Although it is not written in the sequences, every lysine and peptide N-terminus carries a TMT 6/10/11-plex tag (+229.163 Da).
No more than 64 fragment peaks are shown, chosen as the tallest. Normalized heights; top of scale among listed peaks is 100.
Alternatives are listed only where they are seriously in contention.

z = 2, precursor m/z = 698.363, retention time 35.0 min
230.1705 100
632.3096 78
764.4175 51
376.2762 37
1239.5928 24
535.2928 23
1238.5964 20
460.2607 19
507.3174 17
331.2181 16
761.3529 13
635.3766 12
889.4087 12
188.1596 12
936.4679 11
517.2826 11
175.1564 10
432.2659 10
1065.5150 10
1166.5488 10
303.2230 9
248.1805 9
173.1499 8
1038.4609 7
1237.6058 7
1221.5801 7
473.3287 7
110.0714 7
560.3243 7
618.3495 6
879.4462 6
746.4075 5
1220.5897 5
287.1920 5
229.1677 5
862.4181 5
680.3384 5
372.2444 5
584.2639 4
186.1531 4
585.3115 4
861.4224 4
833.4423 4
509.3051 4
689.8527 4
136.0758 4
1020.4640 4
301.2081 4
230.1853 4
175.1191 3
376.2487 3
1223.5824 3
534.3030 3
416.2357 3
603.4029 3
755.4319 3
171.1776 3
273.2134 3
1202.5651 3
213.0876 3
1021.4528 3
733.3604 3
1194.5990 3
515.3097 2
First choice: TEGN(+0.98)EQMK
Assignment confidence: 99%
Modified residues: deamidation on N4
Chemical formula: C52[13C]8H100N12[15N]2O21S
Calculated monoisotopic mass: 1394.7117 Da
Share of listed intensity explained: 63%
Cleavages seen: 7 of 7
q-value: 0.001
Protein: Small glutamine-rich tetratricopeptide repeat-containing protein alpha (SGTA, O43765)
Species: Homo sapiens
Observed mass: 1394.711 Da
Residues whose order the peaks leave open: none
Peak assignments:
y1 376.2762
y2 507.3174
y3 635.3766
y4 764.4175
y5 879.4462
y6 936.4679
y7 1065.5150
b1 331.2181
b2 460.2607
b3 517.2826
b4 632.3096
b5 761.3529
b6 889.4087
y3-NH3 618.3495
y4-H2O 746.4075
y5-NH3 862.4181
a1 303.2230
a2 432.2659
a5 733.3604
a6 861.4224
precursor-NH3(2+) 689.8527
intact tag 230.1705

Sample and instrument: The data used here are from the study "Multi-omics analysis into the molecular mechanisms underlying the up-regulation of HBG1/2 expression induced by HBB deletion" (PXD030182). The sample was prepared from Homo sapiens. Conditions of this sample: strain: HUDEP2; material: cells; mixed conditions: wild type and HBB knockout. The proteins had been digested by trypsin. Recorded with HCD fragmentation (instrument: LTQ Orbitrap).